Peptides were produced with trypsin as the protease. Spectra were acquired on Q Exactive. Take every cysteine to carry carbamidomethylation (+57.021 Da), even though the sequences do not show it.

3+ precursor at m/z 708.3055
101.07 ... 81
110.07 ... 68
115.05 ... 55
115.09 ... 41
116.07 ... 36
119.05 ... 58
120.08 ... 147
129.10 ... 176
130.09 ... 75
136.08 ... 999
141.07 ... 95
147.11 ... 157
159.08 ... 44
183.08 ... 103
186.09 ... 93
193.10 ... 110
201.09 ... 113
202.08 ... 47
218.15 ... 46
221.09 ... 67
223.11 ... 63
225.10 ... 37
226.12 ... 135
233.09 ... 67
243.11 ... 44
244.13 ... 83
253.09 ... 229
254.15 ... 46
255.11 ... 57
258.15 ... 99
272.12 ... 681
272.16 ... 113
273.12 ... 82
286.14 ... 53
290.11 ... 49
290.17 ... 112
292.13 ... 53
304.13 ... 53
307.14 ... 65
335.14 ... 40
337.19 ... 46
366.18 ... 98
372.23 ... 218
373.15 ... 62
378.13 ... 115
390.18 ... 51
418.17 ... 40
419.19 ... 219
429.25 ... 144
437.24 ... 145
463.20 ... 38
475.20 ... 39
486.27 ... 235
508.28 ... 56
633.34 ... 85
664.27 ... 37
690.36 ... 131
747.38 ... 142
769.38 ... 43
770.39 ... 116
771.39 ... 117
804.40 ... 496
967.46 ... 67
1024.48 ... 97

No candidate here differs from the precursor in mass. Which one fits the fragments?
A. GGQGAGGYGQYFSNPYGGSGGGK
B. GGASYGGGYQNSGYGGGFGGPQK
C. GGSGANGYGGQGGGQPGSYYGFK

GGASYGGGYQNSGYGGGFGGPQK, labeled B.

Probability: 90%
Peaks accounted for: 101.07 = immonium Q; 115.05 = b2; 120.08 = immonium F; 129.10 = y1-H2O; 130.09 = y1-NH3; 136.08 = immonium Y; 141.07 = internal AS-H2O; 147.11 = y1; 159.08 = internal AS; 186.09 = b3; 193.10 = internal YG-CO; 202.08 = internal NS; 221.09 = internal YG; 226.12 = internal PQ; 243.11 = internal QN; 255.11 = b4-H2O; 258.15 = y2-NH3; 273.12 = b4; 292.13 = internal YQ; 335.14 = internal YGGG; 372.23 = y3; 418.17 = b5-H2O; 429.25 = y4; 463.20 = internal GYQN; 475.20 = b6-H2O; 486.27 = y5; 633.34 = y6; 690.36 = y7; 747.38 = y8; 804.40 = y9; 967.46 = y10; 1024.48 = y11